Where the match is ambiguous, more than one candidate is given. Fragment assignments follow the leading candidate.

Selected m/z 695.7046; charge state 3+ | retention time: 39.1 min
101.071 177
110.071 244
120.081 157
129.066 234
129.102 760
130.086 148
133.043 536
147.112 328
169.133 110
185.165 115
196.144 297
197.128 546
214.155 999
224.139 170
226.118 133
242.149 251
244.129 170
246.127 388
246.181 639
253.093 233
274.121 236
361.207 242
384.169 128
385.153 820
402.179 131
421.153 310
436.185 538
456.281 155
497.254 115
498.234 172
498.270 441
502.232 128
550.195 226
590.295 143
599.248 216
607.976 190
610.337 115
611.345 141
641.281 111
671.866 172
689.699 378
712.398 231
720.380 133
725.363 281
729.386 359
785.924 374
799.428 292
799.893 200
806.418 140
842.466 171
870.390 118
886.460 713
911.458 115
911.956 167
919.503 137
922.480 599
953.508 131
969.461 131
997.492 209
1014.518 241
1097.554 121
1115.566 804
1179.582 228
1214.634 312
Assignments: a1 at 101.071 | H immonium at 110.071 | y1-H2O at 129.102 | y1-NH3 at 130.086 | C(cam) immonium at 133.043 | y1 at 147.112 | a2 at 214.155 | b2-H2O at 224.139 | b2 at 242.149 | int DK at 244.129 | int IC(+57.02)-CO at 246.127 | y2 at 246.181 | int HD at 253.093 | int IC(+57.02) at 274.121 | y3 at 361.207 | b3-H2O at 384.169 | b3-NH3 at 385.153 | b3 at 402.179 | int LDKV at 456.281 | b4-H2O at 497.254 | b4-NH3 at 498.234 | y4 at 498.270 | int C(+57.02)ILD at 502.232 | b5-H2O at 610.337 | y5 at 611.345 | y12²⁺ at 671.866 | parent-H2O³⁺ at 689.699 | y6 at 712.398 | y13-H2O²⁺ at 720.380 | b6-H2O at 725.363 | y13²⁺ at 729.386 | y14²⁺ at 785.924 | y7 at 799.428 | y15²⁺ at 842.466 | y8 at 886.460 | b16-H2O²⁺ at 911.458 | b16-NH3²⁺ at 911.956 | y16²⁺ at 922.480 | b8-NH3 at 953.508 | y9-NH3 at 997.492 | y9 at 1014.518 | y10-H2O at 1097.554 | y10 at 1115.566 | y11 at 1214.634
Candidates:
#1 QIC(+57.02)ILDKVTQSSTIHDVK (99%)
PTMs: carbamidomethylation on C3
Molecular formula: C89H153N25O30S
Share of listed intensity explained: 76%
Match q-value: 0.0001
Source protein: Trans-2,3-enoyl-CoA reductase-like (TECRL, Q5HYJ1)
Residues: 72-89
Organism: Homo sapiens
Stretches of unproven order: Q1-I2

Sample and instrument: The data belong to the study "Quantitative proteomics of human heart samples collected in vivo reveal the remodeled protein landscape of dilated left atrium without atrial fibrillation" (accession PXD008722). The sample material stems from Homo sapiens. Experimental condition: material: right atrium biopsy; clinical group: mitral valve regurgitation; fraction: 2. Proteins were proteolysed with trypsin. Instrument: Q Exactive (fragmentation by HCD).